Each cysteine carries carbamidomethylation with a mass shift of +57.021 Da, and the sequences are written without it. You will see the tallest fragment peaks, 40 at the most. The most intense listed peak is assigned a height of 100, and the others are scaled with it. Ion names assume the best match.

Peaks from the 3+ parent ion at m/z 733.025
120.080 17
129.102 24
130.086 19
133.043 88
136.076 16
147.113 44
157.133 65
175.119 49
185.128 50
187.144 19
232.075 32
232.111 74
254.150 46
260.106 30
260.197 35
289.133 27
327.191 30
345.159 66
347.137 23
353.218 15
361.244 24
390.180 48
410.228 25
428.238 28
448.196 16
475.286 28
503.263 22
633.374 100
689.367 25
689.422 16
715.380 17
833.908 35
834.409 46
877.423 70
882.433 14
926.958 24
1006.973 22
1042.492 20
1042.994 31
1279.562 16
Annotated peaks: immonium F (120.080), y1-H2O (129.102), y1-NH3 (130.086), immonium C(cam) (133.043), y1 (147.113), a2 (157.133), b2 (185.128), y2 (260.197), b3 (345.159), CVS internal (347.137), y3 (361.244), y4 (475.286), y6 (689.422), y14++ (833.908), y14++ M+1 (834.409), y15++ (877.423), y16++ (926.958), y17++ (1006.973), y18++ (1042.492), y18++ M+1 (1042.994)
Sequence: IACVSPSDRDFMETLNTLK (0.99)
Elemental formula: C93H153N25O32S2
Backbone bonds with an ion: 10 of 18
Precursor neutral mass: 2196.053 Da
Residues the ladder does not order: P6-E13, T14-L15

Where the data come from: Origin (species): Homo sapiens. Experimental condition: clinical group: histologically normal; time: adult; material: frontal cortex; extract: basic reversed-phase peptide fractionation; method: basic reversed-phase fractionation, LTQ Orbitrap Elite; fraction: 18. Fragment ions were generated by HCD.